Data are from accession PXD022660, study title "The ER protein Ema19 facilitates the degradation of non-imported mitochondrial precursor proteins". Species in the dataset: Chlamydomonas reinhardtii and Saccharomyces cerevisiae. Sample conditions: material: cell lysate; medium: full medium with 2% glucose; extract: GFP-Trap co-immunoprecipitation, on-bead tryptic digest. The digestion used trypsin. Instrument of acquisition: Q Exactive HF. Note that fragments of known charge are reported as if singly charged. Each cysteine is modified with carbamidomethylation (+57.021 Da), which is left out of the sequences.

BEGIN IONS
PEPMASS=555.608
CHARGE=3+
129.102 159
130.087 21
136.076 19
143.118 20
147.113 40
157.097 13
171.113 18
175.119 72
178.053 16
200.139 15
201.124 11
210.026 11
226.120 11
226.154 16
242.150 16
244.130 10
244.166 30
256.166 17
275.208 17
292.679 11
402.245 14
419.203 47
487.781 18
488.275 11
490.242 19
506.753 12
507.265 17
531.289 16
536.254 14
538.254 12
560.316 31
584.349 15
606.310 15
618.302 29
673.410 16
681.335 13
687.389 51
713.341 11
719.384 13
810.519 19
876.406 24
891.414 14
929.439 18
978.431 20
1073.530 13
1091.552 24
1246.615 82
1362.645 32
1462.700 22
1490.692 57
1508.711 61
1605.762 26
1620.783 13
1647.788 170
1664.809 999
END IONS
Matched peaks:
m/z 175.119: y1
m/z 402.245: y3
m/z 419.203: b3
m/z 490.242: b4
m/z 531.289: y4
m/z 618.302: b5
m/z 681.335: y12²⁺
m/z 687.389: y5
m/z 929.439: y8-NH3
m/z 978.431: b9
m/z 1246.615: y11
m/z 1362.645: b12
m/z 1462.700: a13
m/z 1490.692: b13
m/z 1508.711: y13
m/z 1664.809: parent
First choice: RFDAQTGSDREVQR, probability 0.99
Modified residues: none; Formula: C67H109N25O25; Theoretical neutral mass: 1663.8026 Da; Bond coverage: 10 of 13; Measured neutral mass: 1663.802 Da; Residues the ladder does not order: T6-D9